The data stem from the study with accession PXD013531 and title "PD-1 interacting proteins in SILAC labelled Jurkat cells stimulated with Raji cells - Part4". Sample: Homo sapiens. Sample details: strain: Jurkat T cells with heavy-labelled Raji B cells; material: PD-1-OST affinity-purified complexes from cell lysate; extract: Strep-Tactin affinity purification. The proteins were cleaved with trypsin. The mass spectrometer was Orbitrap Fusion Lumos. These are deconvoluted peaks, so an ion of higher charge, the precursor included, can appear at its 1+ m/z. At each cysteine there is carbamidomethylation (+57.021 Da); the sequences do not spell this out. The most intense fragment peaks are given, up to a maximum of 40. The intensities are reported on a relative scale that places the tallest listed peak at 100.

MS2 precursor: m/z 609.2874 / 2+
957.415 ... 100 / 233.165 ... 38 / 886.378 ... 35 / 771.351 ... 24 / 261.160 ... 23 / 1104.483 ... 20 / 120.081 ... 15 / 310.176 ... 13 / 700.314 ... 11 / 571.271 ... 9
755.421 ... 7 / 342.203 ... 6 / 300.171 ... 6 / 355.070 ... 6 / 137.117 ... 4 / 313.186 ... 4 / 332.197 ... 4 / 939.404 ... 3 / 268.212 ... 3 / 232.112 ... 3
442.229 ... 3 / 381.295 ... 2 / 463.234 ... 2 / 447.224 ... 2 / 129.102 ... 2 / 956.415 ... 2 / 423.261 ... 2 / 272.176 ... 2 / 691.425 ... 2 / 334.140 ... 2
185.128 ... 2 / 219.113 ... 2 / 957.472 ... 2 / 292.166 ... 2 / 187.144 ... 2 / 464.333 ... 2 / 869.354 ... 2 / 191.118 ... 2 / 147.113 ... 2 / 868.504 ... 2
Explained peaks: 957.415 = y8+ | 233.165 = a2+ | 886.378 = y7+ | 771.351 = y6+ | 261.160 = b2+ | 1104.483 = y9+ | 120.081 = immonium F | 700.314 = y5+ | 571.271 = y4+ | 313.186 = y2+ | 332.197 = b3+ | 939.404 = y8-H2O+ | 442.229 = y3+ | 447.224 = b4+ | 334.140 = int FAD | 185.128 = y1+ | 219.113 = int FA | 869.354 = y7-NH3+ | 191.118 = int FA-CO
Sequences that fit:
1. LFADAEEEQR(+10) | 99%
PTMs: a heavy SILAC label on R10; Molecular formula: C45[13C]6H78N10[15N]4O20; Theoretical neutral mass: 1216.5599 Da; Explained intensity: 80%; Neutral mass: 1216.560 Da